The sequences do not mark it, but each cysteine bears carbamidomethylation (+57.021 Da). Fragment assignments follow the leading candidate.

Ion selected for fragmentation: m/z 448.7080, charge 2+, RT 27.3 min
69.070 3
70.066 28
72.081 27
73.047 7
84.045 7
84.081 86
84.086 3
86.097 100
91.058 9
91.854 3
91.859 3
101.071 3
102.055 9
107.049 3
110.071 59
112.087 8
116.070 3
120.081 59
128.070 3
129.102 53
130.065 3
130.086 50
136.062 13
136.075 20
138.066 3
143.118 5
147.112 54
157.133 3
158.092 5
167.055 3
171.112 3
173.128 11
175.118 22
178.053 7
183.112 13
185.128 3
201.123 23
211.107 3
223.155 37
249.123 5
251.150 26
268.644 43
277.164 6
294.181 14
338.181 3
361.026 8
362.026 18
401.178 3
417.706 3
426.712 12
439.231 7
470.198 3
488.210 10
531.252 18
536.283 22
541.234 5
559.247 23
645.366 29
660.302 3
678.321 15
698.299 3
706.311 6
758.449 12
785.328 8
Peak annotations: 175.118 is y1 +R; 338.181 is y2 +Y; 201.123 is b2 +SI; 559.247 is b5 +DEN; 158.092 is y1-NH3; 183.112 is b2-H2O; 541.234 is b5-H2O; 173.128 is a2; 84.045 is imm E-H2O; 86.097 is imm L/I; 102.055 is imm E; 112.087 is imm R-NH3; 136.075 is imm Y
Call: SIDENYR, 60%
Observed mass: 895.401 Da

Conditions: Source species: Saccharomyces cerevisiae. Recorded for this sample: strain: S288c (ATCC 204508); material: tryptic digest of whole cells with spiked-in protein digests; spike-in mixture: sample 1. Proteins were proteolysed with trypsin. The spectra come from Q Exactive, and fragmentation was by HCD.